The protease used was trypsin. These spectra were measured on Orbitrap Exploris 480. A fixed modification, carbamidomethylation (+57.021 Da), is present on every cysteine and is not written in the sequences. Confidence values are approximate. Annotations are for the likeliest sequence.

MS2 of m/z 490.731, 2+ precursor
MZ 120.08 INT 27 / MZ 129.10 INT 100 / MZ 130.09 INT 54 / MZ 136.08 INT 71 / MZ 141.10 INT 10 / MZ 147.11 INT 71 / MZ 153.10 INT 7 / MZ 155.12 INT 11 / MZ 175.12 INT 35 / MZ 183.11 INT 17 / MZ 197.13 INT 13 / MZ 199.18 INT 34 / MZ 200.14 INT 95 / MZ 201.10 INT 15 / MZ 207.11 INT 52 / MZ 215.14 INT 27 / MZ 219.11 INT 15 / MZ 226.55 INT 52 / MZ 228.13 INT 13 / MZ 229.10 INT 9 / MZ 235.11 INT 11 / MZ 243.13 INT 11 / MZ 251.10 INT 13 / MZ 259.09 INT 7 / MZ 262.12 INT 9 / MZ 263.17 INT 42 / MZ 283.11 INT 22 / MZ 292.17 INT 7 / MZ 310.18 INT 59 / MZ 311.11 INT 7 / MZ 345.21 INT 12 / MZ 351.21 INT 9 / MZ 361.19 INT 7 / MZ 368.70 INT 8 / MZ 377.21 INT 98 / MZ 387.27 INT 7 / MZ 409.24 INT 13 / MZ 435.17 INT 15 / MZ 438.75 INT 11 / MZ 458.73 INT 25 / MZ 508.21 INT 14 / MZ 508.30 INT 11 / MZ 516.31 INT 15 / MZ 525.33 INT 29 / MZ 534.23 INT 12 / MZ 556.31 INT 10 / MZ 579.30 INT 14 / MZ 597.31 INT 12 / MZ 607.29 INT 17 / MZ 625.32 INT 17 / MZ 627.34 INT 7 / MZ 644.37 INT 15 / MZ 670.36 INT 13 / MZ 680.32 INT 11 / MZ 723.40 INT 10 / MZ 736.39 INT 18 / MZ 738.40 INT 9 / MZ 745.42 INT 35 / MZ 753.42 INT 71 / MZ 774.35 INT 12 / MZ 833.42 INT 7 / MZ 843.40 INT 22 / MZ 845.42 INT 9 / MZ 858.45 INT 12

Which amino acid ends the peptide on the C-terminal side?
That is lysine (K).

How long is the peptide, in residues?
It has 7 residues.

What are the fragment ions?
147.11	y1 +K
310.18	y2 +Y
409.24	y3 +V
556.31	y4 +F
670.36	y5 +N
833.42	y6 +Y
311.11	b2 +M[+15.9949]Y
129.10	y1-H2O
130.09	y1-NH3
292.17	y2-H2O
607.29	b5-CH4SO
283.11	a2
458.73	precursor-CH4SO 2+
361.19	NFV internal
120.08	imm F
136.08	imm Y

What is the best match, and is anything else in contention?
M[+15.9949]YNFVYK
Confidence: 99%